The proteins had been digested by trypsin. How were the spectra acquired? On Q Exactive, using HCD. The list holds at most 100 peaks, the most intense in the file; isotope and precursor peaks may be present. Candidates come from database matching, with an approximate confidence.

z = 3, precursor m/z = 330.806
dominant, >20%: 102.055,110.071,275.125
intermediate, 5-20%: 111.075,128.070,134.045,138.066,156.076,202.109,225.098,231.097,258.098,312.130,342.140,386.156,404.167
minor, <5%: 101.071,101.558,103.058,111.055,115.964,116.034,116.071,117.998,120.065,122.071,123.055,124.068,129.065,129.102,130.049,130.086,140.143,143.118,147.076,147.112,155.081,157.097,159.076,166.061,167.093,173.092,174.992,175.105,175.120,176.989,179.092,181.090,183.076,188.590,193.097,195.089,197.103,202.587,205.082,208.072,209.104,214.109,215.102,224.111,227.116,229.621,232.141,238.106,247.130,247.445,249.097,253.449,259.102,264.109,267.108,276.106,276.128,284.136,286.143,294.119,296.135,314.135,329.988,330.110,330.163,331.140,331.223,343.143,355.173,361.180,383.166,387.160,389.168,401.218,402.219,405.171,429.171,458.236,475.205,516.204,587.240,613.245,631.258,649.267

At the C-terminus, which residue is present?
D, that is, aspartate.

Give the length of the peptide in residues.
Residues: 9.

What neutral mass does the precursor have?
From (m/z − 1.00728) × 3 we get 989.396 Da.

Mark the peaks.
102.055 -> immonium E, 103.058 -> immonium E 13C, 110.071 -> immonium H, 111.075 -> immonium H 13C, 116.034 -> y1-H2O, 134.045 -> y1, 138.066 -> b2(2+), 159.076 -> int(AS), 197.103 -> int(SH-CO), 202.587 -> b3(2+), 205.082 -> y2, 209.104 -> int(HA), 225.098 -> int(SH), 238.106 -> b4(2+), 247.130 -> a2, 249.097 -> int(HE-H2O), 267.108 -> int(HE), 275.125 -> b2, 276.128 -> b2 13C, 294.119 -> int(SSH-H2O), 296.135 -> int(SHA), 312.130 -> int(SSH), 342.140 -> y3, 343.143 -> y3 13C, 383.166 -> int(ASSH), 386.156 -> b3-H2O, 387.160 -> b3-H2O 13C, 404.167 -> b3, 405.171 -> b3 13C, 429.171 -> y4, 475.205 -> b4, 516.204 -> y5, 587.240 -> y6, 631.258 -> b6-H2O, 649.267 -> b6

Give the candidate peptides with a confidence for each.
HHEASSHAD [99%]

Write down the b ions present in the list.
b2, b3, b4 and b6.

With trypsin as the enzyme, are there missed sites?
Zero missed sites.

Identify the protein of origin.
Filaggrin (FLG, P20930), residues 913 to 921.

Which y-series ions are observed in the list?
y1, y2, y3, y4, y5 and y6.